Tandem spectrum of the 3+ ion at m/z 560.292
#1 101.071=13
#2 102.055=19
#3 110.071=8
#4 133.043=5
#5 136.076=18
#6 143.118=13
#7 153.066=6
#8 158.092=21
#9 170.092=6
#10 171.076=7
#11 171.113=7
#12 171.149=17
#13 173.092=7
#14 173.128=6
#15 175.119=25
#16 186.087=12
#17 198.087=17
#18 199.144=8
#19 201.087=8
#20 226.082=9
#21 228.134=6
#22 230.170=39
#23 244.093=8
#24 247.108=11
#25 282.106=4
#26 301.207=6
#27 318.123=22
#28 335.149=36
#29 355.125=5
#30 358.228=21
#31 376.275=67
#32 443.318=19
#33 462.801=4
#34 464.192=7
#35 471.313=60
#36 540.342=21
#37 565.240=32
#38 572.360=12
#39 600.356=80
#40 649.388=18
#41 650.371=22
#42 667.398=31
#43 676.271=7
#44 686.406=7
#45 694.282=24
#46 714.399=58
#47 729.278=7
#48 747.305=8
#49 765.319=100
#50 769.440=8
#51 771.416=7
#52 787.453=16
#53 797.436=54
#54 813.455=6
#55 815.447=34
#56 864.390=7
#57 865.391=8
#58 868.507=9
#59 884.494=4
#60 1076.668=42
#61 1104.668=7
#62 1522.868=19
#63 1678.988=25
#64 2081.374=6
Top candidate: NAGNEQDLGIQYK[TMT6plex]
Probability: 80%
Ions assigned:
- 376.275: y1 +K[TMT6plex]
- 667.398: y3 +QY
- 186.087: b2 +NA
- 729.278: b7
- 649.388: y3-H2O
- 650.371: y3-NH3
- 226.082: b3-NH3
- 158.092: a2
- 101.071: imm(Q)
- 102.055: imm(E)
- 136.076: imm(Y)
- 230.170: tag ion

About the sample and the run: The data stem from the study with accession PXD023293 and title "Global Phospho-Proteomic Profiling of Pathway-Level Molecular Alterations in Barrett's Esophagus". Source organism: Homo sapiens. For digestion, trypsin was used. Measured on Q Exactive HF-X. Multiply charged fragments may be listed at their singly charged m/z, since the data were charge-deconvoluted.